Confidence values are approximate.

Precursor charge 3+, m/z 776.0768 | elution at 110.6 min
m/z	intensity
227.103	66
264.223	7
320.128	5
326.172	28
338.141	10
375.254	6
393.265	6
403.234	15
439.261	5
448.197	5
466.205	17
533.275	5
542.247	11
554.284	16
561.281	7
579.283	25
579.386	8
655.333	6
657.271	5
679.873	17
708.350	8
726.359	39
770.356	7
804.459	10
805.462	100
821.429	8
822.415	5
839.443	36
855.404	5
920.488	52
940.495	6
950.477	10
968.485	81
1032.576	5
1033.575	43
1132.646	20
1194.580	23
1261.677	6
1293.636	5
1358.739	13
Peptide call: EAHQLFLEPEVLDPESVELK[+4.0251] (99%)
Modifications: a SILAC label on K20
Share of listed intensity explained: 91%
Backbone bonds with an ion: 12 of 19
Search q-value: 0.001
From protein: Flap endonuclease 1 (FEN1, P39748)
Protein's organism: Homo sapiens
Neutral mass: 2325.209 Da
Matched peaks: internal-EP 227.103, y(2)+ 264.223, internal-PEV 326.172, y(3)-H2O+ 375.254, y(3)+ 393.265, y(7)++ 403.234, b(4)-H2O+ 448.197, b(4)+ 466.205, b(9)++ 533.275, internal-PESVE 542.247, internal-PEVLD 554.284, b(5)-H2O+ 561.281, b(5)+ 579.283, internal-PESVEL 655.333, y(12)++ 679.873, b(6)-H2O+ 708.350, b(6)+ 726.359, y(7)+ 805.462, b(7)-H2O+ 821.429, b(7)-NH3+ 822.415, b(7)+ 839.443, y(8)+ 920.488, a(8)+ 940.495, b(8)-H2O+ 950.477, b(8)+ 968.485, y(9)+ 1033.575, y(10)+ 1132.646, b(10)+ 1194.580, y(11)+ 1261.677, y(12)+ 1358.739

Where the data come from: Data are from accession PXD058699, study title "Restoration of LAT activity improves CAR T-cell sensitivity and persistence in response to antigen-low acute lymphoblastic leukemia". This sample is of Homo sapiens origin. Experimental condition: strain: Jurkat (CD22BBz CAR clone) co-incubated with NALM6; material: cells; time: 15 min co-incubation; extract: phosphopeptides (TiO2 and Fe-NTA enrichment); fraction: high pH fraction 11. Protease used: trypsin. The measurements used Q Exactive HF-X as the mass spectrometer and HCD for fragmentation.